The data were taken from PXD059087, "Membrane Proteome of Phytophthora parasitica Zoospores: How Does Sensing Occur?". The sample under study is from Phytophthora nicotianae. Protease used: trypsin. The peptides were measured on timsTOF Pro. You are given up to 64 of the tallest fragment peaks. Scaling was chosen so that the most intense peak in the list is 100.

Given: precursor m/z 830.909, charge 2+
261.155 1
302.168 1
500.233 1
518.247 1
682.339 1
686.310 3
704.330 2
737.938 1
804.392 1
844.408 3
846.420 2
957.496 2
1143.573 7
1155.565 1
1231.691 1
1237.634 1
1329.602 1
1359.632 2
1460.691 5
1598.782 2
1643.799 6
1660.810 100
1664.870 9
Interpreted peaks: 261.155 is y2; 302.168 is b3; 500.233 is b5-H2O; 518.247 is b5; 686.310 is b6-H2O; 704.330 is b6; 844.408 is y7; 957.496 is y8; 1143.573 is y9; 1329.602 is b11; 1359.632 is y11; 1460.691 is y12; 1660.810 is parent
Proposed peptides:
  SITSEWINNHFANK (confident)
Molecular formula: C74H109N21O23 | Calculated monoisotopic mass: 1659.8005 Da | Intensity explained: 83% | Cleavages seen: 7 of 13 | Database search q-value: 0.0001 | Protein match: Citrate synthase (AM588_10007432, W2NG86) | Observed mass: 1659.803 Da | Stretches of unproven order: S1-I2, S4-E5, N8-F11, N13-K14